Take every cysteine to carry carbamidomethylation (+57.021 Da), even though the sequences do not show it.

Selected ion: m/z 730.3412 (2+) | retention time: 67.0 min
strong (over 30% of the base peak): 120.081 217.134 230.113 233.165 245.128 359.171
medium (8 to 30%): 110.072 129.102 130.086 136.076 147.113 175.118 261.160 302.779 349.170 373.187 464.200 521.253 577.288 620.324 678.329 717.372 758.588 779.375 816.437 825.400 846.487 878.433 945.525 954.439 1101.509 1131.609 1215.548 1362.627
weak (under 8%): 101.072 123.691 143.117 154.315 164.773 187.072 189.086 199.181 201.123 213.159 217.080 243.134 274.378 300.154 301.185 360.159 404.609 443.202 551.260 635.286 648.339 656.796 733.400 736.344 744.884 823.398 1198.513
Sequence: PFNFEFTIDSDK (very strong, 99%)
PTMs: none | Formula: C68H94N14O22 | Calculated mass: 1458.6667 Da | Mass error: +0.8 ppm | Backbone bonds with an ion: 10 of 11 | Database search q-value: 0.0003
Identified fragments:
ion	m/z
a2	217.134
imm F	120.081
b3	359.171
b2	245.128
y10	1215.548
y7	825.400
y9	1101.509
y6	678.329
y4	464.200
y1	147.113
y8	954.439
y1-H2O	129.102
y3	349.170
y1-NH3	130.086
y11	1362.627
y5	577.288
b5	635.286
y10-NH3	1198.513
y9²⁺	551.260

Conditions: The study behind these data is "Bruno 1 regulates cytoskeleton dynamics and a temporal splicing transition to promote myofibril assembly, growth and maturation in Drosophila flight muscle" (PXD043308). Sample species: Drosophila melanogaster. Sample details: material: flight muscle. Cleavage enzyme: trypsin. Spectra were recorded on Q Exactive HF using HCD fragmentation.